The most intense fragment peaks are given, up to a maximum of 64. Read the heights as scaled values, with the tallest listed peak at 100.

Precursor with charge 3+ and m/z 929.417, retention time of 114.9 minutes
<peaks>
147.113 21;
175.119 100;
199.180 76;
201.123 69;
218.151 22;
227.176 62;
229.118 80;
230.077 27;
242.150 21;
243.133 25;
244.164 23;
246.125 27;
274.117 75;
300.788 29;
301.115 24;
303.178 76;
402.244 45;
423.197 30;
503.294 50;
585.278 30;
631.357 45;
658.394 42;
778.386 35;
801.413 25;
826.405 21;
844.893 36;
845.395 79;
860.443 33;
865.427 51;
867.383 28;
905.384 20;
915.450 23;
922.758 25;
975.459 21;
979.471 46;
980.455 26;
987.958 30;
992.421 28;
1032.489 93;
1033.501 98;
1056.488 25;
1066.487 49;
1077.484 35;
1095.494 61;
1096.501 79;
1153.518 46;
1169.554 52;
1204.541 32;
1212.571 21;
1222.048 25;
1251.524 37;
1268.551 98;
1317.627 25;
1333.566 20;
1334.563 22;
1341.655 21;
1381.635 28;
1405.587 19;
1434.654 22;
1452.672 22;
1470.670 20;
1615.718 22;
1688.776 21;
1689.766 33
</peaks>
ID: LLEDGDDFSLNDALDSSNSM(ox)QTVQR - near certain
Theoretical neutral mass: 2785.2348 Da
Share of listed intensity explained: 40%
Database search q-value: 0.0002
Protein: Keratin, type I cytoskeletal 18 (Krt18, Q5BJY9)
Protein positions: 376-400
Species: Rattus norvegicus
Fragment assignments:
y1: 175.119
y2: 303.178
y3: 402.244
y4: 503.294
y5: 631.357
y6: 778.386
y7: 865.427
y8: 979.471
y9: 1066.487
y10: 1153.518
y11: 1268.551
y12: 1381.635
y13: 1452.672
b2: 227.176
b8: 905.384
b9: 992.421
b12: 1334.563
b13: 1405.587
y11-17: 1251.524
y13-18: 1434.654
b15-18: 1615.718
a2: 199.180
internal NDA: 301.115

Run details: Derived from Rattus norvegicus. The proteins were cleaved with trypsin. Tandem mass spectra were obtained on Q Exactive by means of HCD fragmentation.